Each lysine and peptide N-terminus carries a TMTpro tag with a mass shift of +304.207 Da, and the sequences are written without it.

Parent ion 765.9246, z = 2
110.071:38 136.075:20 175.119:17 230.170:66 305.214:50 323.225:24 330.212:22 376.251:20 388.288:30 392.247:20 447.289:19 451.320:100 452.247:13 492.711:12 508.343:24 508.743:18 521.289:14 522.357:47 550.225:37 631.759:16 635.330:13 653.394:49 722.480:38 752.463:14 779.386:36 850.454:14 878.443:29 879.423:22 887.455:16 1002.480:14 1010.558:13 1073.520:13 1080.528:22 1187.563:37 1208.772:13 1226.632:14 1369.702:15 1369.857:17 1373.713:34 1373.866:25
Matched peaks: 451.320 -> y_1, 653.394 -> y_2, 752.463 -> y_3, 1010.558 -> y_6, 392.247 -> b_1, 521.289 -> b_2, 635.330 -> b_3, 779.386 -> b_5, 1080.528 -> b_7, 305.214 -> whole tag
Proposed peptide: SENGSVW(+15.99)K
Assignment confidence: 0.90
Chemical formula: C55[13C]14H109N13[15N]4O21; Theoretical neutral mass: 1529.8335 Da; Intensity explained: 31%; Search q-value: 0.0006; Residues the ladder does not order: G4-S5

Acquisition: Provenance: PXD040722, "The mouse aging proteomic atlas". Sample origin: Mus musculus. The sample: strain: C57BL/6J; genotype: wild type; mixed in run: ages 6, 15, 24 and 30 months. enzyme=trypsin. The spectra were recorded on Orbitrap Fusion Lumos.